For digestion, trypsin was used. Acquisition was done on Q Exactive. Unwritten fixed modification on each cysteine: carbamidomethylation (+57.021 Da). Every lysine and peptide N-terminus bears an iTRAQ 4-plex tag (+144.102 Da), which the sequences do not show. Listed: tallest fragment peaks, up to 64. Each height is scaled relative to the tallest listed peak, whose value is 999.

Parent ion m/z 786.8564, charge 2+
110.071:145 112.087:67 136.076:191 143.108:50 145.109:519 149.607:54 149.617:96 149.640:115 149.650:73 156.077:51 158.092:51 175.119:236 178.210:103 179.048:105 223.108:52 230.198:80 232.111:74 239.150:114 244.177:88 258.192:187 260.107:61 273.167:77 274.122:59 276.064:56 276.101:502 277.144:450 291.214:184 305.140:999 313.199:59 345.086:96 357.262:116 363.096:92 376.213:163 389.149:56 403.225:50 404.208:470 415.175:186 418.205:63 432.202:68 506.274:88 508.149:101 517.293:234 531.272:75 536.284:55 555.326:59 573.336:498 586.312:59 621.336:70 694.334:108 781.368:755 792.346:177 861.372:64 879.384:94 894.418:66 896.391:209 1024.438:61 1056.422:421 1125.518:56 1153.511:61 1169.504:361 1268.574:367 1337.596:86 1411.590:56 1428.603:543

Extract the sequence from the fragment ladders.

The precursor is at m/z 786.8564, its charge is 2+, and its neutral mass is 1571.698 Da.

y series from the C-terminal end, starting value H2O + H+ (19.018):
y1 179.048: +160.030 = C(+57.02)
y2 276.101: +97.053 = P
y3 432.202: +156.101 = R
y4 531.272: +99.070 = V
y5 694.334: +163.062 = Y
y6 781.368: +87.034 = S
y7 896.391: +115.023 = D
y8 1056.422: +160.031 = C(+57.02)
y9 1169.504: +113.082 = L/I
y10 1268.574: +99.070 = V
Last y ion to whole peptide (MH+): 304.13 = C(+57.02) with the terminal +144.10

b series from the N-terminal end, starting value H+ (1.007):
b1 305.140: +304.133 = C(+57.02) with the terminal +144.10
b2 404.208: +99.068 = V
b3 517.293: +113.085 = L/I
b5 792.346: +275.053 = possibly C(+57.02) + D
b6 879.384: +87.038 = S

It matches CVICDSYVRPC, which is 1571.702 Da by calculation. The ladders do not distinguish L from I.

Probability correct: 99%
Annotated peaks: 112.087 (imm(R-NH3)); 136.076 (imm(Y)); 145.109 (intact tag); 179.048 (y1); 274.122 (int(IC)); 276.064 (int(CD)); 276.101 (y2); 277.144 (a1); 305.140 (b1); 345.086 (int(CDS-H2O)); 363.096 (int(CDS)); 376.213 (a2); 389.149 (int(ICD)); 404.208 (b2); 415.175 (y3-NH3); 432.202 (y3); 506.274 (int(SYVR)); 517.293 (b3); 531.272 (y4); 694.334 (y5); 781.368 (y6); 792.346 (b5); 861.372 (b6-H2O); 879.384 (b6); 896.391 (y7); 1024.438 (b7-H2O); 1056.422 (y8); 1169.504 (y9); 1268.574 (y10)